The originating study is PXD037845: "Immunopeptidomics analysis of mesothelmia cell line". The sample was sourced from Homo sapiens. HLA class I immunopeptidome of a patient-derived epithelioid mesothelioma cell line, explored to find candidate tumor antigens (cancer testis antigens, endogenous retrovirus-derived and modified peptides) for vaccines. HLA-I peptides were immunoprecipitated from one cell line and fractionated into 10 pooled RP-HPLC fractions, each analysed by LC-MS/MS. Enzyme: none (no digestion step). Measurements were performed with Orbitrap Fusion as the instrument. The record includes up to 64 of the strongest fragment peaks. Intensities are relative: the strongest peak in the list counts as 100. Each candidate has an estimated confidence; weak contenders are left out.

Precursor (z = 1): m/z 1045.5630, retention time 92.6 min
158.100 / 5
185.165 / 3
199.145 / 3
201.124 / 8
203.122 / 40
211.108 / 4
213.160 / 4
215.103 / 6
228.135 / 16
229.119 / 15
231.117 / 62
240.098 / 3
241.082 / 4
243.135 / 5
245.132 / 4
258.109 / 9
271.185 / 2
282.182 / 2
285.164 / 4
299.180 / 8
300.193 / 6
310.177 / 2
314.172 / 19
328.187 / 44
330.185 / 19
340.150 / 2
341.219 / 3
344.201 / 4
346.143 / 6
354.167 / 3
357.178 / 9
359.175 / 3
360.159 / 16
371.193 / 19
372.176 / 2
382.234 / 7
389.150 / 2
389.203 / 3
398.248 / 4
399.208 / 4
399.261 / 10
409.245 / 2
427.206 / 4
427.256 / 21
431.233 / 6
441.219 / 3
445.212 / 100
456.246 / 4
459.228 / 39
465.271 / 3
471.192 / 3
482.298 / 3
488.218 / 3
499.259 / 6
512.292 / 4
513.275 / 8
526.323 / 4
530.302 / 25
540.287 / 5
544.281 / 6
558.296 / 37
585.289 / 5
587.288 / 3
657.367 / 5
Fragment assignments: y3 +QEL = 389.203, b2 +MV = 231.117, b3 +V = 330.185, b4 +D = 445.212, b5 +I = 558.296, b6 +V = 657.367, y2-H2O = 243.135, y3-H2O = 371.193, b4-H2O = 427.206, b5-H2O = 540.287, a2 = 203.122, a5 = 530.302, internal VVD = 314.172, internal VDI = 328.187, internal IVQ = 341.219, internal VQE = 357.178, internal VVDI = 427.256, internal DIVQ = 456.246
Proposed sequence: MVVDIVQEL (prob. 99%)
Modified residues: none; Formula: C46H80N10O15S; Theoretical neutral mass: 1044.5525 Da; Precursor mass error: +3.1 ppm; Share of listed intensity explained: 61%; Backbone bonds with an ion: 5 of 8; Protein match: Pyridoxal kinase (PDXK, O00764); Protein's organism: Homo sapiens; Measured neutral mass: 1044.556 Da; Order not shown by the fragments: M1-V2, Q7-L9